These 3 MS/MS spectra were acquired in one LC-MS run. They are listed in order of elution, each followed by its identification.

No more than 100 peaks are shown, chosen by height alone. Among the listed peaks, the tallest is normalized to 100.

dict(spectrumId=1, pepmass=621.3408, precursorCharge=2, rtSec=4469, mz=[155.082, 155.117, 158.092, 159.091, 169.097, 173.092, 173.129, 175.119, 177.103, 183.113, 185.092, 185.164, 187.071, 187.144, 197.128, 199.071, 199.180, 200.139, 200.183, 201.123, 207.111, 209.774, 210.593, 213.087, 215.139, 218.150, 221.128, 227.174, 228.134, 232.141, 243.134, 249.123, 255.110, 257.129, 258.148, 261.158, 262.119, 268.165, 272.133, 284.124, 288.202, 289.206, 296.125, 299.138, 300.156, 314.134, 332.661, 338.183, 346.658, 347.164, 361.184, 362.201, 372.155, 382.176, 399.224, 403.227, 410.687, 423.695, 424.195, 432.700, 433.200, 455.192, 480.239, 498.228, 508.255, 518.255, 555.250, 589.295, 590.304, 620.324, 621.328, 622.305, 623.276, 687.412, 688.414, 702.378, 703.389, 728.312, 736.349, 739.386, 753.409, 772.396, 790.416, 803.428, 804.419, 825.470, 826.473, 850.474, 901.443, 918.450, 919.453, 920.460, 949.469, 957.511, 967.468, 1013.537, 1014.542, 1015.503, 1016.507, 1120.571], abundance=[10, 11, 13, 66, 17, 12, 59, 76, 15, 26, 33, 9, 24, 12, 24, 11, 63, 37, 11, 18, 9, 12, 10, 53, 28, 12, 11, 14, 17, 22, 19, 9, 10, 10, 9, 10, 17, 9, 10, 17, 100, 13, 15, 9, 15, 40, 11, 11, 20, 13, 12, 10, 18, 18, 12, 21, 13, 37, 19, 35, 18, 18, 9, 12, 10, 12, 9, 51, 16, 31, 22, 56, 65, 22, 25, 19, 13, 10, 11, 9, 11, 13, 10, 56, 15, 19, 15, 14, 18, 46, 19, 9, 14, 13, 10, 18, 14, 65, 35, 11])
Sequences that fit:
- LIPDTIADDIR	99%
Identified fragments: 158.092 is y1-NH3, 175.119 is y1, 199.180 is a2, 200.183 is a2 M+1, 227.174 is b2, 288.202 is y2, 289.206 is y2 M+1, 296.125 is internal PDT-H2O, 300.156 is internal IAD, 314.134 is internal PDT, 403.227 is y3, 508.255 is y9 2+, 518.255 is y4, 589.295 is y5, 590.304 is y5 M+1, 702.378 is y6, 803.428 is y7, 918.450 is y8, 919.453 is y8 M+1, 920.460 is y8 M+2, 1015.503 is y9, 1016.507 is y9 M+1

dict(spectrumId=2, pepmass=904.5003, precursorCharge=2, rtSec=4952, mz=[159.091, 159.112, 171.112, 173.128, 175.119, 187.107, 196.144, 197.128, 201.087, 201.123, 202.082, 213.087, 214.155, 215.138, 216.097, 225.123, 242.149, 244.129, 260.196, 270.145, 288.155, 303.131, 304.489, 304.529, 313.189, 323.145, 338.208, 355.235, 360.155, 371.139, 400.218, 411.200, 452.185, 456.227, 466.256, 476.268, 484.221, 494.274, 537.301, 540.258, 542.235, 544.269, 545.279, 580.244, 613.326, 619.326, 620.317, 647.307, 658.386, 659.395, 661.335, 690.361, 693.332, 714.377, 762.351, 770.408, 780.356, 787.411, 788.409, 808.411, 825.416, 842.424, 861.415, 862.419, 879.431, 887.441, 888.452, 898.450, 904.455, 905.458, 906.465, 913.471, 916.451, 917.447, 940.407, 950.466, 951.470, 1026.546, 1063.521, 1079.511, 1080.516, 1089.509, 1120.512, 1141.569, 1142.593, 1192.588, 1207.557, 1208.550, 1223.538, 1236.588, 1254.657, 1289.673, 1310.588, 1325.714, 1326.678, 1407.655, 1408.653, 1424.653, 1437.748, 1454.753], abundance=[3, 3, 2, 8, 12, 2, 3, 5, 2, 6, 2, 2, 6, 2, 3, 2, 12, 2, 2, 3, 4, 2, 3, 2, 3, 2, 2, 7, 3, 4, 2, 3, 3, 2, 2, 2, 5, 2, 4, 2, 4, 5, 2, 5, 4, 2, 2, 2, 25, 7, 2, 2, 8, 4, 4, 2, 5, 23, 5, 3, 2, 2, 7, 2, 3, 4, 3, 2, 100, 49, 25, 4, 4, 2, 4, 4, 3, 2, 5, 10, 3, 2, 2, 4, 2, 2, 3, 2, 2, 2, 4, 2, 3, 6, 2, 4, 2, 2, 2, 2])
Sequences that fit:
- QLLQALDLAQTHLESK	99%
Identified fragments: 214.155 is a2, 225.123 is b2-NH3, 242.149 is b2, 338.208 is b3-NH3, 355.235 is b3, 466.256 is b4-NH3, 476.268 is y4, 537.301 is b5-NH3, 613.326 is y5, 619.326 is y11-NH3 2+, 714.377 is y6, 825.416 is y7-NH3, 842.424 is y7, 913.471 is y8, 1026.546 is y9, 1141.569 is y10, 1254.657 is y11, 1325.714 is y12

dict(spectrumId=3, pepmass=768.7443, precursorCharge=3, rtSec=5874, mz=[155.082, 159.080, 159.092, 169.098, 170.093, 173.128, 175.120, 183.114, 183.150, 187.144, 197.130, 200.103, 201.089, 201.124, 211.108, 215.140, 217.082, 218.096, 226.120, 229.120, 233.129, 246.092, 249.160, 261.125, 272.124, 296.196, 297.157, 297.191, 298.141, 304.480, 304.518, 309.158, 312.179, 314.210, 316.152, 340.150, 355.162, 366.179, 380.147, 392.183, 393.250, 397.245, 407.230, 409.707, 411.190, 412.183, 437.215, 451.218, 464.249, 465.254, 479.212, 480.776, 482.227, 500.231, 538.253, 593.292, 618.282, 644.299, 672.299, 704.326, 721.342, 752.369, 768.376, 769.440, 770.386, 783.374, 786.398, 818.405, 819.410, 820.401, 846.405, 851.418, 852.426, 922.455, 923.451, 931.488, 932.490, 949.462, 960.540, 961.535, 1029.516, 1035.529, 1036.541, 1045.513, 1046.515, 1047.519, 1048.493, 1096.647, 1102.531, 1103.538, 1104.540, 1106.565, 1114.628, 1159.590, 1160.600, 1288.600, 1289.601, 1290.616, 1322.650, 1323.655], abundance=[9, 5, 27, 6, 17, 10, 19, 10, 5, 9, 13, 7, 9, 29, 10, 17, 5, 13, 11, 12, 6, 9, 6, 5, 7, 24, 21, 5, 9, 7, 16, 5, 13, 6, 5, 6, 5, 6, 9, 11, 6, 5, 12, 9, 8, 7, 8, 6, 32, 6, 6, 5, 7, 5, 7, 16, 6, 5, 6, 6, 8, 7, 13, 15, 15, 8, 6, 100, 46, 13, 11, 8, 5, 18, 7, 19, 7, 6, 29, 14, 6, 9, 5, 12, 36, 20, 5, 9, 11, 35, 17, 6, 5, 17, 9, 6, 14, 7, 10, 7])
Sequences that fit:
- LTVLTPAQSAYLDIPQEGPYK	99%
Identified fragments: 187.144 is a2, 197.130 is b2-H2O, 215.140 is b2, 296.196 is b3-H2O, 297.157 is internal PAQ, 314.210 is b3, 355.162 is internal PQE, 392.183 is internal YLD, 407.230 is y3, 409.707 is y7 2+, 412.183 is internal PQEG, 464.249 is y4, 465.254 is y4 M+1, 593.292 is y5, 672.299 is internal PQEGPY, 704.326 is y6-NH3, 721.342 is y6, 818.405 is y7, 819.410 is y7 M+1, 931.488 is y8, 932.490 is y8 M+1, 1046.515 is y9, 1047.519 is y9 M+1, 1159.590 is y10, 1160.600 is y10 M+1, 1322.650 is y11, 1323.655 is y11 M+1

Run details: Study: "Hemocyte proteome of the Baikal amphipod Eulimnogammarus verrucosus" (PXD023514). Recorded for this sample: organism: Eulimnogammarus verrucosus; material: hemocytes. Cleavage enzyme: trypsin. For these measurements the instrument was Q Exactive.